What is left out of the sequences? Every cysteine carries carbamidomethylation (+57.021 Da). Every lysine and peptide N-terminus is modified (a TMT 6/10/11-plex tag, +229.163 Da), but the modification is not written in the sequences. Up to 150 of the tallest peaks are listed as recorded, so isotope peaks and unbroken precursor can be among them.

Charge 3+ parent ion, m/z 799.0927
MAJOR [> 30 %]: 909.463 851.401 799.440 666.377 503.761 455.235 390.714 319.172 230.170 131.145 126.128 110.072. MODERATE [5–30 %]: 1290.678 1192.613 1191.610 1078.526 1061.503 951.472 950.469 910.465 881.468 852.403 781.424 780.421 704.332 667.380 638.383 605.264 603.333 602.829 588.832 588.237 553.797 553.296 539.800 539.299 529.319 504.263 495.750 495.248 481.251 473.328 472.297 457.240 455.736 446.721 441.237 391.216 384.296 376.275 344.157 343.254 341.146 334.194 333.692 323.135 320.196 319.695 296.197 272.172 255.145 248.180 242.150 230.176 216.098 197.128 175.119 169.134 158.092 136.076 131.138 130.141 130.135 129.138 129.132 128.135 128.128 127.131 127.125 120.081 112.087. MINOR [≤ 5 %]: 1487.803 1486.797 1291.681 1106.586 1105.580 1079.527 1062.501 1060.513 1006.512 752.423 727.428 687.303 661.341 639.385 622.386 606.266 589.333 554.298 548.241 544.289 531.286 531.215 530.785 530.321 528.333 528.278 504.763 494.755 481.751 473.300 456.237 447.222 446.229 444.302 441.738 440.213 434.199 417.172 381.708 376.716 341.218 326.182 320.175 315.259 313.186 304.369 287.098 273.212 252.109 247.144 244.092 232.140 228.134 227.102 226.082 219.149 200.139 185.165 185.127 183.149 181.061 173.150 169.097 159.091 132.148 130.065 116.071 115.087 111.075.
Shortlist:
1. LEGHNEPVVLQVFVGNDSGR: 0.99
Formula: C102[13C]4H168N29[15N]O33; Calculated mass: 2394.2495 Da; Mass error: +2.8 ppm; Bonds covered: 19 of 19; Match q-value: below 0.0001; Neutral mass: 2394.256 Da
Peak labels: 175.119 [y1], 232.140 [y2], 319.172 [y3], 434.199 [y4], 548.241 [y5], 605.264 [y6], 704.332 [y7], 851.401 [y8], 950.469 [y9], 1078.526 [y10], 1191.610 [y11], 1290.678 [y12], 1486.797 [y14], 343.254 [b1], 472.297 [b2], 529.319 [b3], 666.377 [b4], 333.692 [b4^2+], 780.421 [b5], 390.714 [b5^2+], 909.463 [b6], 455.235 [b6^2+], 1006.512 [b7], 503.761 [b7^2+], 1105.580 [b8], 553.296 [b8^2+], 602.829 [b9^2+], 158.092 [y1-17], 417.172 [y4-17], 531.215 [y5-17], 588.237 [y6-17], 687.303 [y7-17], 344.157 [y7-17^2+], 1060.513 [y10-18], 1061.503 [y10-17], 381.708 [b5-18^2+], 446.229 [b6-18^2+], 446.721 [b6-17^2+], 494.755 [b7-18^2+], 495.248 [b7-17^2+], 544.289 [b8-18^2+], 315.259 [a1], 444.302 [a2], 638.383 [a4], 752.423 [a5], 881.468 [a6], 169.134 [int. PV-28], 197.128 [int. PV], 200.139 [int. QV-28], 216.098 [int. NE-28], 219.149 [int. VF-28], 226.082 [int. NE-18], 227.102 [int. EP], 228.134 [int. QV], 242.150 [int. LQ], 244.092 [int. NE], 247.144 [int. VF], 252.109 [int. HN], 287.098 [int. GND], 296.197 [int. PVV], 323.135 [int. NEP-18], 341.146 [int. NEP], 341.218 [int. VLQ], 440.213 [int. NEPV], 110.072 [immonium H], 112.087 [immonium R-17], 120.081 [immonium F], 230.170 [tag ion], 126.128 [tag reporter], 127.125 [tag reporter], 127.131 [tag reporter], 128.128 [tag reporter], 128.135 [tag reporter], 129.132 [tag reporter], 129.138 [tag reporter], 130.135 [tag reporter], 130.141 [tag reporter], 131.138 [tag reporter], 131.145 [tag reporter], 111.075 [immonium H isotope], 132.148 [tag reporter isotope], 320.175 [y3 isotope], 334.194 [b4^2+ isotope], 391.216 [b5^2+ isotope], 447.222 [b6-17^2+ isotope], 455.736 [b6^2+ isotope], 456.237 [b6^2+ 2nd isotope], 473.300 [b2 isotope], 495.750 [b7-17^2+ isotope], 504.263 [b7^2+ isotope], 504.763 [b7^2+ 2nd isotope], 530.321 [b3 isotope], 553.797 [b8^2+ isotope], 554.298 [b8^2+ 2nd isotope], 603.333 [b9^2+ isotope], 606.266 [y6 isotope], 639.385 [a4 isotope], 667.380 [b4 isotope], 781.424 [b5 isotope], 852.403 [y8 isotope], 910.465 [b6 isotope], 951.472 [y9 isotope], 1062.501 [y10-17 isotope], 1079.527 [y10 isotope], 1106.586 [b8 isotope], 1192.613 [y11 isotope], 1291.681 [y12 isotope], 1487.803 [y14 isotope]

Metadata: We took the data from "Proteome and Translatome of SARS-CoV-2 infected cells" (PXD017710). The sample analysed here came from Homo sapiens. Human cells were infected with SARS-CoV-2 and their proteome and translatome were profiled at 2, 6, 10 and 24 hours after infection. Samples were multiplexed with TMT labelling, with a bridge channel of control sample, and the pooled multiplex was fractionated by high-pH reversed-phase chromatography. The sample: run type: fraction series; material: cells; fraction: 4. Peptides were generated by digestion with trypsin. Tandem mass spectra were obtained on Q Exactive HF by means of HCD fragmentation.